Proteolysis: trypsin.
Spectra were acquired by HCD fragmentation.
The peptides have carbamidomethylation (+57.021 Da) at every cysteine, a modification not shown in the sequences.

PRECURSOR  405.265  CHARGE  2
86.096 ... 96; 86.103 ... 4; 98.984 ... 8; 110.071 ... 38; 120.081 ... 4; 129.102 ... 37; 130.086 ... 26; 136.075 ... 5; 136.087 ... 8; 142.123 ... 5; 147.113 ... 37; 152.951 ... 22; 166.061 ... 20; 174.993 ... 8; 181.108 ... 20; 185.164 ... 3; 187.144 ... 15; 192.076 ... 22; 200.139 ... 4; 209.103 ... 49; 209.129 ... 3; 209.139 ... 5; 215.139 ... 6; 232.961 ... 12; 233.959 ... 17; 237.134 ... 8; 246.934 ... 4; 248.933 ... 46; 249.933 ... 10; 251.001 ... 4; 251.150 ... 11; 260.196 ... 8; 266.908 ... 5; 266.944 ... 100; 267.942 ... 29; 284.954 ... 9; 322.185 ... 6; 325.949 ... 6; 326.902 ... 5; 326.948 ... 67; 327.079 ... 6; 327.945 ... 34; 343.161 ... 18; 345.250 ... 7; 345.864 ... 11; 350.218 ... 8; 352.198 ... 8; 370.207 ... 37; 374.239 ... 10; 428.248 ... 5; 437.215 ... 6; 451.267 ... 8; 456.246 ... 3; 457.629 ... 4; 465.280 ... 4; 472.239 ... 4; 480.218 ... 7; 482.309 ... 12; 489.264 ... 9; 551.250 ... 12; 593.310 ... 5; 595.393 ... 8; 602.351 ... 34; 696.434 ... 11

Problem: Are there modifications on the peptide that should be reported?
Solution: No modifications to list.

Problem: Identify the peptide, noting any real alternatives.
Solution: LTIHVVK (confidence 98%)

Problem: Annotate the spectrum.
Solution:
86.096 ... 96 [imm. L/I]; 86.103 ... 4 [?]; 98.984 ... 8 [?]; 110.071 ... 38 [imm. H]; 120.081 ... 4 [?]; 129.102 ... 37 [y(1)-H2O+]; 130.086 ... 26 [y(1)-NH3+]; 136.075 ... 5 [?]; 136.087 ... 8 [?]; 142.123 ... 5 [?]; 147.113 ... 37 [y(1)+]; 152.951 ... 22 [?]; 166.061 ... 20 [?]; 174.993 ... 8 [?]; 181.108 ... 20 [?]; 185.164 ... 3 [?]; 187.144 ... 15 [a(2)+]; 192.076 ... 22 [?]; 200.139 ... 4 [?]; 209.103 ... 49 [?]; 209.129 ... 3 [?]; 209.139 ... 5 [?]; 215.139 ... 6 [b(2)+]; 232.961 ... 12 [?]; 233.959 ... 17 [?]; 237.134 ... 8 [?]; 246.934 ... 4 [?]; 248.933 ... 46 [?]; 249.933 ... 10 [?]; 251.001 ... 4 [?]; 251.150 ... 11 [?]; 260.196 ... 8 [?]; 266.908 ... 5 [?]; 266.944 ... 100 [?]; 267.942 ... 29 [?]; 284.954 ... 9 [?]; 322.185 ... 6 [?]; 325.949 ... 6 [?]; 326.902 ... 5 [?]; 326.948 ... 67 [?]; 327.079 ... 6 [?]; 327.945 ... 34 [?]; 343.161 ... 18 [?]; 345.250 ... 7 [y(3)+]; 345.864 ... 11 [?]; 350.218 ... 8 [int. IHV]; 352.198 ... 8 [int. TIH]; 370.207 ... 37 [?]; 374.239 ... 10 [?]; 428.248 ... 5 [?]; 437.215 ... 6 [?]; 451.267 ... 8 [int. TIHV]; 456.246 ... 3 [?]; 457.629 ... 4 [?]; 465.280 ... 4 [b(4)+]; 472.239 ... 4 [?]; 480.218 ... 7 [?]; 482.309 ... 12 [y(4)+]; 489.264 ... 9 [?]; 551.250 ... 12 [?]; 593.310 ... 5 [?]; 595.393 ... 8 [y(5)+]; 602.351 ... 34 [?]; 696.434 ... 11 [y(6)+]

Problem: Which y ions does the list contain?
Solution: y1, y3, y4, y5 and y6.

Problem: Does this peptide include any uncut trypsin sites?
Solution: Missed cleavages: none.